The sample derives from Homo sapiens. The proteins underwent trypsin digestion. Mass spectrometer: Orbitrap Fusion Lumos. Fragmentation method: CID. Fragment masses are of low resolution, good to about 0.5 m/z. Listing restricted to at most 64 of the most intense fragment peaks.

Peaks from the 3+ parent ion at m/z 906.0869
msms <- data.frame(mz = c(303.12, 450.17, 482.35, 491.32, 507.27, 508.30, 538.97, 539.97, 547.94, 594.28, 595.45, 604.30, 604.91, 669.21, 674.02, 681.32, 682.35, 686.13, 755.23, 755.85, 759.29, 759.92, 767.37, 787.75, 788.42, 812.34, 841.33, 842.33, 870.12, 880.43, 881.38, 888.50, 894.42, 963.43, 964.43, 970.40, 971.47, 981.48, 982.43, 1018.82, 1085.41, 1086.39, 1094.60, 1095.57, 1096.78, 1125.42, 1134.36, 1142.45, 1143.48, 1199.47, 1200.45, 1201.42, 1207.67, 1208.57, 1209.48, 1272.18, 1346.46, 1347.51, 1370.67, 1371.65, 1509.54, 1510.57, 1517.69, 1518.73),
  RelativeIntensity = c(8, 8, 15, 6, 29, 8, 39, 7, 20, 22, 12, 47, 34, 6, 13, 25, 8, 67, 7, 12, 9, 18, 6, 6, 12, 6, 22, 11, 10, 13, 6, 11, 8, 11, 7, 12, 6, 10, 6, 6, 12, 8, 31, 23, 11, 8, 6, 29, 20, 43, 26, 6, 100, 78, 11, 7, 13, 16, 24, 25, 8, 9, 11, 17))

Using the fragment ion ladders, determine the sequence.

Precursor: m/z 906.0869; charge: 3+; neutral mass: 2715.239 Da.

Reading from the C-terminal end, the y series starts at water plus a proton (19.018):
y2 303.12: +284.10 = maybe F + H, or H + M(+15.99), or Q + R; order not shown
y3 450.17: +147.05 = F
y4 507.27: +57.10 = G
y5 594.28: +87.01 = S
y6 681.32: +87.04 = S
y7 841.33: +160.01 = C(+57.02)
y8 970.40: +129.07 = E
y9 1085.41: +115.01 = D
y10 1142.45: +57.04 = G
y11 1199.47: +57.02 = G
y12 1346.46: +146.99 = F
y13 1509.54: +163.08 = Y
Interval from the last y ion to the full peptide (MH+): 1206.71 = a gap, not read here

b fragments, read from the N-terminus, starting with one proton (1.007):
b(n) 767.37: +766.36 = a gap, not read here
b(n) 880.43: +113.06 = L/I
b(n) 981.48: +101.05 = T
b(n) 1094.60: +113.12 = L/I
b(n) 1370.67: +276.07 = maybe E + F, or E + M(+15.99), or L/I + Y; order not shown
b(n) 1517.69: +147.02 = F

Across the two ladders, b 1094.60 to the complement of y 1509.54: 113.11 = L/I

Combined: [gap 766.36]LTLLYFGGDEC[Carbamidomethyl]SSGF[gap 284.10]. These steps give only the mass of each gap. L = Leu or Ile.

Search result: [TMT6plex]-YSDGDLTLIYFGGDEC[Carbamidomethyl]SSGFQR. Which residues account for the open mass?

766.36: [TMT6plex]-YSDGD, 766.334 by calculation
284.10: QR, 284.160 by calculation
Calculated mass 2715.233 Da; observed 2715.239 Da.

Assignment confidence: secure
Peak labels: [(303.12, "y2"), (450.17, "y3"), (507.27, "y4"), (594.28, "y5"), (681.32, "y6"), (841.33, "y7"), (970.40, "y8"), (1085.41, "y9"), (1142.45, "y10"), (1199.47, "y11"), (1346.46, "y12"), (674.02, "y12(2+)"), (1509.54, "y13"), (755.23, "y13(2+)"), (812.34, "y14(2+)"), (767.37, "b5"), (880.43, "b6"), (981.48, "b7"), (491.32, "b7(2+)"), (1094.60, "b8"), (547.94, "b8(2+)"), (604.30, "b9(2+)"), (1370.67, "b10"), (686.13, "b10(2+)"), (1517.69, "b11"), (759.29, "b11(2+)"), (787.75, "b12(2+)"), (1125.42, "y10-NH3"), (963.43, "b7-H2O"), (1207.67, "b9 or b20(2+)"), (508.30, "y4 iso1"), (682.35, "y6 iso1"), (842.33, "y7 iso1"), (881.38, "b6 iso1"), (964.43, "b7-H2O iso1"), (971.47, "y8 iso1"), (982.43, "b7 iso1"), (1086.39, "y9 iso1"), (1095.57, "b8 iso1"), (1143.48, "y10 iso1"), (1200.45, "y11 iso1"), (1371.65, "b10 iso1"), (1510.57, "y13 iso1")]